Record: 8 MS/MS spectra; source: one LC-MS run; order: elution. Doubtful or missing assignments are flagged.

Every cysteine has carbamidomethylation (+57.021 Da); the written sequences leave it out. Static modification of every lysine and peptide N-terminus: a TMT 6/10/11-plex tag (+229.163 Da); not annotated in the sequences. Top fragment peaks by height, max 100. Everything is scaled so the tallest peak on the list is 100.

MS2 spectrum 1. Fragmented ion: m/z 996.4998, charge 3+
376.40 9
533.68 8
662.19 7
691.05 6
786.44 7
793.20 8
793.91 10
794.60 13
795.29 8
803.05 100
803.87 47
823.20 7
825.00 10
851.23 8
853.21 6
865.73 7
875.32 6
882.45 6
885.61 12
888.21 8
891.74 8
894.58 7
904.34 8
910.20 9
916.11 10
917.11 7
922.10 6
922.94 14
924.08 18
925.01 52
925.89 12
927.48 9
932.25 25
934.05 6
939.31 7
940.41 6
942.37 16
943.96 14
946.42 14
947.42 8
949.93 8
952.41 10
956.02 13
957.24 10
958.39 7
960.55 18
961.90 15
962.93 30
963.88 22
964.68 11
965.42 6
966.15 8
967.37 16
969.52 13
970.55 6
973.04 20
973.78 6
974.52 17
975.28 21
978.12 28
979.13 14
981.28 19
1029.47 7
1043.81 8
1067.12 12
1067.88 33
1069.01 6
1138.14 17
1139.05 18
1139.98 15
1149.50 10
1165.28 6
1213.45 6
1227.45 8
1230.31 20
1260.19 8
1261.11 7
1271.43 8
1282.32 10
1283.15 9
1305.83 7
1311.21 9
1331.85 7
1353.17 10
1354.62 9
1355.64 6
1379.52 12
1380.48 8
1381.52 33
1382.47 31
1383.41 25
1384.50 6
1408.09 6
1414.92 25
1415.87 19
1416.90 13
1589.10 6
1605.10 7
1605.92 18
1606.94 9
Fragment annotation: 376.40: y1+ +K, 803.05: y10++, 1227.45: y18++, 662.19: b4+, 793.20: b5+ +M, 1381.52: b11+, 1305.83: b20++, 904.34: b6-H2O+, 1382.47: b11+ 13C
Peptide candidates:
1) SESEMETDSGVPQNTGMKNEK with an M+2 precursor	low
2) SESEMETDSGVPQNTGMKN[Deamidated]EK with an M+1 precursor	very low
Either deamidation, or the instrument picked a heavier isotope.

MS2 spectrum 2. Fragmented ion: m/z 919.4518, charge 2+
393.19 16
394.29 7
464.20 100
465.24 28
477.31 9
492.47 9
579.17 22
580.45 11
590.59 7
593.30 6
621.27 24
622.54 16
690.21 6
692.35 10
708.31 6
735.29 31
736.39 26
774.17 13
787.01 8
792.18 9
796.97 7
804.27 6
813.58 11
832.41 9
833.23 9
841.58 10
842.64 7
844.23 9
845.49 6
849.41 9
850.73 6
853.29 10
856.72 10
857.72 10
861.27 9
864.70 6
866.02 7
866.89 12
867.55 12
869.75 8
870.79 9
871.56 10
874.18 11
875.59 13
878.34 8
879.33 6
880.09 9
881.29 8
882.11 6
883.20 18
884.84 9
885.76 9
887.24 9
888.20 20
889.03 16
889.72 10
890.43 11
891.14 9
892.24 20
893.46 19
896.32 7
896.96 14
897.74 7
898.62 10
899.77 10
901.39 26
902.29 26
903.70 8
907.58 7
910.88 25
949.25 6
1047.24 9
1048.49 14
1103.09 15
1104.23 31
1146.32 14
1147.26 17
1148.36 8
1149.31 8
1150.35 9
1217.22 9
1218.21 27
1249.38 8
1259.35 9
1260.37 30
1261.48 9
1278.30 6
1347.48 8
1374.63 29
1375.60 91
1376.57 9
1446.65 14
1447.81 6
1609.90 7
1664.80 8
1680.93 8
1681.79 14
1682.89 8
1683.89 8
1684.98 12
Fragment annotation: 579.17: y4+, 692.35: y5+ +L, 393.19: b1+ +Y, 621.27: b3+ +VE, 735.29: b4+ +N, 832.41: b5+ +P, 1374.63: b10+, 593.30: a3+, 804.27: a5+, 464.20: a2+ or y3+, 901.39: b6-H2O+ or y7-H2O+, 902.29: y7-NH3+ or b6-NH3+
Peptide candidates:
1) YVENPSQVLN[Deamidated]CER	very high

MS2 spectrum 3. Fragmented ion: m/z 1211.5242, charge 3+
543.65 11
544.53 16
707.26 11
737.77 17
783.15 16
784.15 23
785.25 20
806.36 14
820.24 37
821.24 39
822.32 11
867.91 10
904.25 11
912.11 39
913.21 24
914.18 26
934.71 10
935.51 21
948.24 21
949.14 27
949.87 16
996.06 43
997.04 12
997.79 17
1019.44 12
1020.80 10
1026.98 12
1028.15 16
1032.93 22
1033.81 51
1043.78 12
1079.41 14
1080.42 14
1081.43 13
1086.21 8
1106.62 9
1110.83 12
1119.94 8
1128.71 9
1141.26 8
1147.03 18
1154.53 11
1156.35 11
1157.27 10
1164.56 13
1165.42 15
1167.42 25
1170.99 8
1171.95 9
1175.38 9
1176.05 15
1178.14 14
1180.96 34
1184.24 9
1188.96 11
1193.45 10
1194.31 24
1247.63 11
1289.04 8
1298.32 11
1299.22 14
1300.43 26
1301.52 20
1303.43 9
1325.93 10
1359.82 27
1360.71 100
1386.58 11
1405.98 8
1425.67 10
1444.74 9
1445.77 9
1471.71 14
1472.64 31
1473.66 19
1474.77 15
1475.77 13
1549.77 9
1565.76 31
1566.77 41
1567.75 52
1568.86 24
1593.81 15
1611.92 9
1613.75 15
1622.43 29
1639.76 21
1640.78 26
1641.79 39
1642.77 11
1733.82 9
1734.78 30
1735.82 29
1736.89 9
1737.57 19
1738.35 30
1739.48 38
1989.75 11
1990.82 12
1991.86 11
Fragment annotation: 912.11: y7+, 1565.76: y14+, 1733.82: y16+ +PA, 996.06: y18++ +PC, 1471.71: b11+, 1639.76: b13+ +PA, 949.14: b15++ +PC, 997.79: b16++ +P, 1032.93: b17++ +A, 1359.82: b24++, 1193.45: y10-H2O+, 913.21: y7+ 13C, 1640.78: b13+ 13C
Peptide candidates:
1) CGPCRPEGCPAPAPCPAPGISALDECGCCAR with an M+3 precursor	very high

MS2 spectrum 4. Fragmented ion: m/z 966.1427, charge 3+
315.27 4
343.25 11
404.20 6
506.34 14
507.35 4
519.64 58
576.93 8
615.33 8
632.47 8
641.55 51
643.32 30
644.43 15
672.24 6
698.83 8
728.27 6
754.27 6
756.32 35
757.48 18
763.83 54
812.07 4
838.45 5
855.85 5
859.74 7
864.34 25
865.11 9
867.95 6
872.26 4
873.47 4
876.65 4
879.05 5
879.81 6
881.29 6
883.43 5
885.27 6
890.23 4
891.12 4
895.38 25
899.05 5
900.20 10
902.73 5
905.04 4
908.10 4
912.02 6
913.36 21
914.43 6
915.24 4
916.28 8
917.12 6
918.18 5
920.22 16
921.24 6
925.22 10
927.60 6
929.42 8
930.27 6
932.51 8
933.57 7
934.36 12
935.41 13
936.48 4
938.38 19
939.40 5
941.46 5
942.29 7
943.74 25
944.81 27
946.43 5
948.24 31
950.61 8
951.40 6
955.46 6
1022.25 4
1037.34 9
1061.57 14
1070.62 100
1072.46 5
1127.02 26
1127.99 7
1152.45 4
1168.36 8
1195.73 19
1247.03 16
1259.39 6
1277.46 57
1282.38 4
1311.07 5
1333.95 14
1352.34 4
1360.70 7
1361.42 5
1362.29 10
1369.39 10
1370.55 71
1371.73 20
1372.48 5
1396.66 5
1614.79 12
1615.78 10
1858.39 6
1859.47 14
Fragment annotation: 404.20: y3+ +QTR, 1037.34: y6+ +FKE, 1152.45: y7+ +D, 641.55: y8++ +E, 1396.66: y9+ +D, 698.83: y9++, 763.83: y10++ +E, 864.34: y12++ +SD, 1070.62: y16++, 1127.02: y17++ +L, 1195.73: y18++ +H, 1277.46: y19++ +Y, 343.25: b1+ +I, 506.34: b2+ +Y, 643.32: b3+ +H, 756.32: b4+ +L, 1370.55: b10+, 1614.79: b12+ +ED, 1247.03: b17++, 873.47: y5-NH3+, 1061.57: y16-H2O++, 315.27: a1+, 615.33: a3+, 507.35: b2+ 13C, 644.43: b3+ 13C, 757.48: b4+ 13C, 1371.73: b10+ 13C, 1615.78: b12+ 13C
Peptide candidates:
1) IYHLPDAESDEDEDFKEQTR with an M+1 precursor	very high

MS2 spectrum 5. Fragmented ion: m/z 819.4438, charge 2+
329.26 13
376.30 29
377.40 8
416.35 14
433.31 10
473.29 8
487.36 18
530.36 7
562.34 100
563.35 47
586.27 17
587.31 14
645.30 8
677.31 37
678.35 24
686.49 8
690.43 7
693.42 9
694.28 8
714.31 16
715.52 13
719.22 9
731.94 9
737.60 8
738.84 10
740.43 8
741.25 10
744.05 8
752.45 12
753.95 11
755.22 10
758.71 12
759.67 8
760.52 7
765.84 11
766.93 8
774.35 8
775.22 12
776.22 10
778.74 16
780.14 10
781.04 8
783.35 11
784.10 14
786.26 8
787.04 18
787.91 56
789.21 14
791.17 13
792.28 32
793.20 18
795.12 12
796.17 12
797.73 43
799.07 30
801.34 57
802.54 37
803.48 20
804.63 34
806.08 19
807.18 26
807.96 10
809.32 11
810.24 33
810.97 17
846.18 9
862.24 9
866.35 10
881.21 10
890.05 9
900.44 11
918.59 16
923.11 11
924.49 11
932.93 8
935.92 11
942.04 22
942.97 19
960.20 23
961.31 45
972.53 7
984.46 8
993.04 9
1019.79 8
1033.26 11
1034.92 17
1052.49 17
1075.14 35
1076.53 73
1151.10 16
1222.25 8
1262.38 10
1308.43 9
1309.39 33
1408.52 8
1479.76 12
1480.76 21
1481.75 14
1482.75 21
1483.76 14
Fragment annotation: 376.30: y1+ +K, 562.34: y2+ +W, 677.31: y3+ +D, 792.28: y4+ +D, 1052.49: y6+ +Q[Deamidated]M, 1309.39: y9+ +SAV, 329.26: b1+ +V, 416.35: b2+ +S, 487.36: b3+ +A, 586.27: b4+ +V, 961.31: b7+ +Q[Deamidated]MD, 1076.53: b8+ +D, 1262.38: b9+ +W, 774.35: y4-H2O+, 810.24: p-H2O++, 377.40: y1+ 13C, 563.35: y2+ 13C, 793.20: y4+ 13C
Peptide candidates:
1) VSAVQ[Deamidated]MDDWK	moderate
2) VSAVQMDDWK with an M+1 precursor	very low
Either deamidation, or the instrument picked a heavier isotope.

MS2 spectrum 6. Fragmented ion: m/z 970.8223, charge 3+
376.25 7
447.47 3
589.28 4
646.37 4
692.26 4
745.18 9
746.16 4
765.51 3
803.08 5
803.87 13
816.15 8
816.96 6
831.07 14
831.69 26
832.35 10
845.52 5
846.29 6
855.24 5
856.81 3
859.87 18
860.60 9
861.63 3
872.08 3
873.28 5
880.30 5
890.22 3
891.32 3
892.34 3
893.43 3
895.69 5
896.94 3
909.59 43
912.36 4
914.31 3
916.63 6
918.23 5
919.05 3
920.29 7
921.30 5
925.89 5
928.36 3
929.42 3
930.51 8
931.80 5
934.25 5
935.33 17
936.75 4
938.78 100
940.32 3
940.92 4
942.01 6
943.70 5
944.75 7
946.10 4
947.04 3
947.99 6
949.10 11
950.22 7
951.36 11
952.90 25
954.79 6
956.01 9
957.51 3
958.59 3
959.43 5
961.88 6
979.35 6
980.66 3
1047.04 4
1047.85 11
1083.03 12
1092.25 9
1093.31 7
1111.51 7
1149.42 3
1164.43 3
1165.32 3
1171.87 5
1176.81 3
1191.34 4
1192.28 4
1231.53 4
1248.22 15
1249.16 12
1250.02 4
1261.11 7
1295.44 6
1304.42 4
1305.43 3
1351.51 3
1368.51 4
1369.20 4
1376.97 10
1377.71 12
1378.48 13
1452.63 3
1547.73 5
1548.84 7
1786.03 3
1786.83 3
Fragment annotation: 745.18: y7+, 816.15: y8+ +A, 979.35: y9+ +Y, 1092.25: y10+ +I, 1191.34: y11+ +V, 1304.42: y12+ +L, 831.69: y13++ +K, 692.26: b4+, 855.24: b5+ +Y, 1248.22: b8+ +DYD, 803.87: b9++ +K, 859.87: b10++ +L, 909.59: b11++ +V, 1047.85: b13++ +IY, 1083.03: b14++ +A, 1111.51: b15++ +G, 746.16: y7+ 13C, 1093.31: y10+ 13C, 1192.28: y11+ 13C, 1249.16: b8+ 13C, 1305.43: y12+ 13C
Peptide candidates:
1) CSSQYDYDKLVIYAGPNTNSR with an M+1 precursor	very high

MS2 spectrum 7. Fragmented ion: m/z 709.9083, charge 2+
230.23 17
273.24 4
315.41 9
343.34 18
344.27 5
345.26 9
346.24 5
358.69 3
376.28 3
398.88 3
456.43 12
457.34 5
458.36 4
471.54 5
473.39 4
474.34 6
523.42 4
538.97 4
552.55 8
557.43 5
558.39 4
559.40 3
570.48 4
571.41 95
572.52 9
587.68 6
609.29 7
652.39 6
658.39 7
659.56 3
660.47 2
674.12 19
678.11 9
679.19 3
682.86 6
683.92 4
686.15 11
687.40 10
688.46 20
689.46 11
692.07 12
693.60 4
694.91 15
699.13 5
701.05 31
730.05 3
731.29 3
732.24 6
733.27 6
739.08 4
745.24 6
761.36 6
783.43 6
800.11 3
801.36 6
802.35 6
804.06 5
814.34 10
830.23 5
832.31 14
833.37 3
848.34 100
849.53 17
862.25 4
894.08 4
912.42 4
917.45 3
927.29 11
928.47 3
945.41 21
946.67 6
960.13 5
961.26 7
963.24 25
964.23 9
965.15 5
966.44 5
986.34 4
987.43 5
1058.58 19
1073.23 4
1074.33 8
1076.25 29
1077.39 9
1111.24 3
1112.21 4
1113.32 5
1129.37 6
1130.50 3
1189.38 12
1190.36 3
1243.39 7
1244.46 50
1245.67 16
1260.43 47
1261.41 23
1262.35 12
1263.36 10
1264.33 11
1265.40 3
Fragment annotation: 474.34: y4+, 674.12: y6+ +SI, 761.36: y7+ +S, 848.34: y8+ +S, 963.24: y9+ +D, 1076.25: y10+ +L, 343.34: b1+ +L, 456.43: b2+ +L, 571.41: b3+ +D, 658.39: b4+ +S, 745.24: b5+ +S, 832.31: b6+ +S, 945.41: b7+ +I, 1058.58: b8+ +L, 1244.46: b10+ +AD, 830.23: y8-H2O+, 814.34: b6-H2O+, 927.29: b7-H2O+, 701.05: p-H2O++, 457.34: b2+ 13C, 572.52: b3+ 13C, 659.56: b4+ 13C, 833.37: b6+ 13C, 849.53: y8+ 13C, 928.47: b7-H2O+ 13C, 964.23: y9+ 13C, 1077.39: y10+ 13C
Peptide candidates:
1) LLDSSSILADR	very high

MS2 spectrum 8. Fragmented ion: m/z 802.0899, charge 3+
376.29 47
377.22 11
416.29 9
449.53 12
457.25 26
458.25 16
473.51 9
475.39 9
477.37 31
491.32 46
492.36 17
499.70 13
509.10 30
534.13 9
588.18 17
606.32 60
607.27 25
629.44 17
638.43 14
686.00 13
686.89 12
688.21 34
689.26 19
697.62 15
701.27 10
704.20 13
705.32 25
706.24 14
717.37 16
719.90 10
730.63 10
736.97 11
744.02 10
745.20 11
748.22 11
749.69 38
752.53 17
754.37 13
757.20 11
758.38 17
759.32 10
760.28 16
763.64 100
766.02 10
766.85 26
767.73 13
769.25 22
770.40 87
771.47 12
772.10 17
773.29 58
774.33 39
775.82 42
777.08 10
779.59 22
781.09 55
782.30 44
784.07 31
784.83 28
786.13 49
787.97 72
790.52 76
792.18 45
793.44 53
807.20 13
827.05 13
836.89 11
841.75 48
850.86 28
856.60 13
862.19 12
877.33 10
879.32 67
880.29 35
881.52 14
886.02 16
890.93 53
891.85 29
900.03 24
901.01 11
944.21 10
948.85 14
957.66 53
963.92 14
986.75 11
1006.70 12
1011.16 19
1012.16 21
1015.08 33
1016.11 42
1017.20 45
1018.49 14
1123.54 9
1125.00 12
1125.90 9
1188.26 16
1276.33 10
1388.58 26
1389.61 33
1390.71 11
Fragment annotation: 376.29: y1+ +K, 491.32: y2+ +D, 606.32: y3+ +N[Deamidated], 705.32: y4+ +V, 792.18: y5+ +S, 879.32: y6+ +S, 697.62: y10++, 534.13: b3+ +CSG, 688.21: b5+ +PG, 638.43: b10++, 1388.58: b11+ +L, 763.64: b12++ +H, 900.03: b15++ +SSV, 957.66: b16++ +N[Deamidated], 1015.08: b17++ +D, 588.18: y3-H2O+ or b9++, 754.37: b12-H2O++ or y11++, 377.22: y1+ 13C, 492.36: y2+ 13C, 607.27: y3+ 13C, 689.26: b5+ 13C, 706.24: y4+ 13C, 880.29: y6+ 13C
Peptide candidates:
1) CSGPGLPLYTLHSSVN[Deamidated]DK	very high

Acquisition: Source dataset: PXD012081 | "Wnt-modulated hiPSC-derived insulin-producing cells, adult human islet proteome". Taxonomy: Homo sapiens. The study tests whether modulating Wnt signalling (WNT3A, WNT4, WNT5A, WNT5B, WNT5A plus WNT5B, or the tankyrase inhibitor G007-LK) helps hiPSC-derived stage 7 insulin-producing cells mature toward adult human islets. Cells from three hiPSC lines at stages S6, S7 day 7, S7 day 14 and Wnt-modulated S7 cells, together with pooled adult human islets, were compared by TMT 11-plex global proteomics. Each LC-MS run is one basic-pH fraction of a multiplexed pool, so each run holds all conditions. Sample details: run type: fraction series; material: hiPSC-derived pancreatic endocrine cells and adult pancreatic islets (mixed in TMT pool); extract: basic pH reversed-phase peptide fraction. The peptides result from digestion with trypsin. The mass spectrometer used was Orbitrap Fusion, with CID as the fragmentation method. Fragment masses are of low resolution, good to about 0.5 m/z.